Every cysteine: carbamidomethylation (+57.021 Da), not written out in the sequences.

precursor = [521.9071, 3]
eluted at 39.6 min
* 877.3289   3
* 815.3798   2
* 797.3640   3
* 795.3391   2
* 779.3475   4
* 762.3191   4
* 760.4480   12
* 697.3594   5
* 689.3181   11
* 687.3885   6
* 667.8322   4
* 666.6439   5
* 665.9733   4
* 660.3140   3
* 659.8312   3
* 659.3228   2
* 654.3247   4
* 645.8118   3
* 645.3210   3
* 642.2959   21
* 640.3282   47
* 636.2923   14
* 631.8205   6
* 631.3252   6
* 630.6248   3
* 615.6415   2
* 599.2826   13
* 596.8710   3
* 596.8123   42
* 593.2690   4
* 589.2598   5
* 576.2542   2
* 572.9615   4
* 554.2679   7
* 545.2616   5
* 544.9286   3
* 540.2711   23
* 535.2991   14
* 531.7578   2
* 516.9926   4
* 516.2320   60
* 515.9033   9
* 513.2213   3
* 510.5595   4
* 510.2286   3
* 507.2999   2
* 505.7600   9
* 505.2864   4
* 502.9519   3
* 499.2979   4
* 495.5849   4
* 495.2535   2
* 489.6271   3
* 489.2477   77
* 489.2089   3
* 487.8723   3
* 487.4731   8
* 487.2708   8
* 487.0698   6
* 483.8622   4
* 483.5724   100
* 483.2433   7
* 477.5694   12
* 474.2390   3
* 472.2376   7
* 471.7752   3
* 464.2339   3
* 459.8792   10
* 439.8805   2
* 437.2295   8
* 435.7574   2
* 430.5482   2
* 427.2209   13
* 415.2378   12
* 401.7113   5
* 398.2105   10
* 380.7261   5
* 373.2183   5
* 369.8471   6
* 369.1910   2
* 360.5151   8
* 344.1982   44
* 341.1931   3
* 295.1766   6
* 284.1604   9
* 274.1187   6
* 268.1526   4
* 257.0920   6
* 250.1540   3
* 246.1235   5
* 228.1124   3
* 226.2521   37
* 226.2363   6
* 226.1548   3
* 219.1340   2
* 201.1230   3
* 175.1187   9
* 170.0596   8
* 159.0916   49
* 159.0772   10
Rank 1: WSLS[+79.9663]HADGTRPTR
Match confidence: firm
Also possible: none
Modifications: phosphorylation on S4
Calculated mass: 1562.6991 Da
Bonds covered: 9 of 12
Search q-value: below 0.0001
Measured neutral mass: 1562.699 Da
Annotation: 159.0772 internal GT | 159.0916 Imm-W | 175.1187 y1 | 201.1230 internal SL | 246.1235 a2 | 274.1187 b2 | 344.1982 y6²⁺ | 369.1910 b3-H2O | 373.2183 y3 | 401.7113 y7²⁺ | 437.2295 y8²⁺ | 459.8792 y12³⁺ | 489.2477 precursor-H3PO4³⁺ | 505.7600 y9²⁺ | 515.9033 precursor-H2O³⁺ | 516.2320 precursor-NH3³⁺ | 540.2711 y10-H3PO4²⁺ | 589.2598 y10²⁺ | 596.8123 y11-H3PO4²⁺ | 640.3282 y12-H3PO4²⁺ | 687.3885 y6 | 689.3181 y12²⁺ | 779.3475 b7-H3PO4 | 877.3289 b7

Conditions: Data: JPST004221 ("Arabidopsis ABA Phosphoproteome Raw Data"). Sample origin: Arabidopsis thaliana. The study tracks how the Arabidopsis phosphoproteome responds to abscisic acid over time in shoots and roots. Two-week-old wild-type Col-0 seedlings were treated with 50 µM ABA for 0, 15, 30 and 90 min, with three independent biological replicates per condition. Sample conditions: strain: Col-0; genotype: wild type; material: root; treatment: abscisic acid (ABA); dose: 50 µM; time: 0 min; extract: phosphopeptide enrichment (HAMMOC). Protease: trypsin. Instrument used: Q Exactive. Fragmentation used: HCD.